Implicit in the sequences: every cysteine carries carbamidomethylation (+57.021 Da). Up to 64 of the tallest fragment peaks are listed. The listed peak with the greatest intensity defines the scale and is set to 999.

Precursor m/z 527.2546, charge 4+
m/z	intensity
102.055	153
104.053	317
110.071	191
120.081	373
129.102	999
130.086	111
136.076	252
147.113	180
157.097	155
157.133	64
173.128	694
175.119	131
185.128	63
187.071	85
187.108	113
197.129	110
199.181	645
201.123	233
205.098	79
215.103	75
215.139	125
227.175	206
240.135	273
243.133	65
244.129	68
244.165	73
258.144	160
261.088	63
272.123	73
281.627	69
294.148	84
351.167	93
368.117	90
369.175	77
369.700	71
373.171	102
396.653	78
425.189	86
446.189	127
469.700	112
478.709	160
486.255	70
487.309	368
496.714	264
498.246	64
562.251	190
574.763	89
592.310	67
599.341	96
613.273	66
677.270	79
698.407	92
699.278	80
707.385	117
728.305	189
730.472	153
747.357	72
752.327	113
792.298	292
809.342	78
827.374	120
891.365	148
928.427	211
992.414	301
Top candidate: IIEKDVMEGVTVDDHMM[Oxidation]K
How sure: probable, 90%
Could also be: IIEKDVMEGVTVDDHM[Oxidation]MK (unlikely, 10%)
These differ only in where the modification sits.
Modified residues: oxidation on M17 | Matched intensity: 56% | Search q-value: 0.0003 | Protein match: DBIRD complex subunit ZNF326 (ZNF326, Q5BKZ1) | Species: Homo sapiens | Precursor neutral mass: 2104.989 Da
Fragment assignments (best match):
- y1, 147.113
- y2, 294.148
- y3, 425.189
- y4, 562.251
- y4²⁺, 281.627
- y5, 677.270
- y6, 792.298
- y6²⁺, 396.653
- y7, 891.365
- y7²⁺, 446.189
- y8, 992.414
- y8²⁺, 496.714
- y10²⁺, 574.763
- b2, 227.175
- b5, 599.341
- b6, 698.407
- y1-H2O, 129.102
- y1-NH3, 130.086
- y4-CH4SO, 498.246
- y5-CH4SO, 613.273
- y6-CH4SO, 728.305
- y7-CH4SO, 827.374
- a2, 199.181
- internal GVT-H2O, 240.135
- internal GVT, 258.144
- internal DDH, 368.117
- internal EKD, 373.171
- internal IEKD, 486.255
- imm. E, 102.055
- imm. M, 104.053
- imm. H, 110.071

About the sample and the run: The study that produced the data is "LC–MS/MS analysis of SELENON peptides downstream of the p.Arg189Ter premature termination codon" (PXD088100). Species: Homo sapiens. Experimental condition: strain: HEK293; material: cultured cells; genotype: expressing wild-type SELENON (FLAG-tagged); treatment: sodium selenite; dose: 1 µM; extract: whole-cell lysate, gel-separated. Proteolysis: trypsin. How were the spectra acquired? On Q Exactive, using HCD.